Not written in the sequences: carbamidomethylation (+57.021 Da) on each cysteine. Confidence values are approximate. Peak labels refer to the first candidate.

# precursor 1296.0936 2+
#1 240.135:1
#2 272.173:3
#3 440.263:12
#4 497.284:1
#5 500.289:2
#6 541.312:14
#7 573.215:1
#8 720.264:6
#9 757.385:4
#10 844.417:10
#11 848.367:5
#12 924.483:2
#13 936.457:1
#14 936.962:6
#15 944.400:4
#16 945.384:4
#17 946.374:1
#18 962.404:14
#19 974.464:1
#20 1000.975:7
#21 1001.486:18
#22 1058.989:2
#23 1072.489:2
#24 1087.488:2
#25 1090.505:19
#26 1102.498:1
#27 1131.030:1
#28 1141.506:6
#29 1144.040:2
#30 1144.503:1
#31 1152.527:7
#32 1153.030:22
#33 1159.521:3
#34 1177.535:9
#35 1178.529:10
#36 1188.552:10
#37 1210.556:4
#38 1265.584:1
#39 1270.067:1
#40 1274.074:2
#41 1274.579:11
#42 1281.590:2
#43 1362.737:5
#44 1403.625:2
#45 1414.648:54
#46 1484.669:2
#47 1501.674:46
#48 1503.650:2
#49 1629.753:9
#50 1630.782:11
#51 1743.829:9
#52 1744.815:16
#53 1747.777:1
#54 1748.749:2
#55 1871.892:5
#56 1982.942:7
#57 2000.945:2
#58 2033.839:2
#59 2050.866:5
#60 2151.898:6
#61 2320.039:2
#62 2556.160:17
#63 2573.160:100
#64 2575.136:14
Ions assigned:
  272.173 y2
  440.263 y4
  541.312 y5
  757.385 y7
  844.417 y8
  1087.488 y10
  1188.552 y11
  1414.648 y13
  1501.674 y14
  1629.753 y15
  1743.829 y16
  1871.892 y17
  936.457 y17^2
  2000.945 y18
  1000.975 y18^2
  1152.527 y21^2
  720.264 b7
  848.367 b8
  962.404 b9
  1090.505 b10
  1177.535 b11
  1274.579 b12
  1403.625 b13
  1747.777 b16
  2050.866 b19
  2151.898 b20
  2320.039 b22
  1484.669 y14-NH3
  1982.942 y18-H2O
  1144.040 y21-NH3^2
  573.215 b6-H2O
  944.400 b9-H2O
  945.384 b9-NH3
  1072.489 b10-H2O
  1159.521 b11-H2O
  2033.839 b19-NH3
  1178.529 b11 isotope
Plausible peptides:
  ATDTSDEKNKSPETNESSETPAPR | secure
Theoretical neutral mass: 2590.1631 Da; Bond coverage: 15 of 23; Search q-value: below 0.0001; Observed mass: 2590.173 Da

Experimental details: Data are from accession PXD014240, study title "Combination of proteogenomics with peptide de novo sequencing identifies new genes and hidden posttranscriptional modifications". The sample derives from Sordaria macrospora. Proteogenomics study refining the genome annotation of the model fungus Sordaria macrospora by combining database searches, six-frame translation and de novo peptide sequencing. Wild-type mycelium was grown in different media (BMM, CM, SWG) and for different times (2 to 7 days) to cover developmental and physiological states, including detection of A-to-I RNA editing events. Sample conditions: strain: R19027 (wild type); genotype: wild type; genome: PRJNA391581; material: mycelium; time: 7 days; medium: BMM liquid medium; method: trypsin digestion, pH 8. Protease used: trypsin.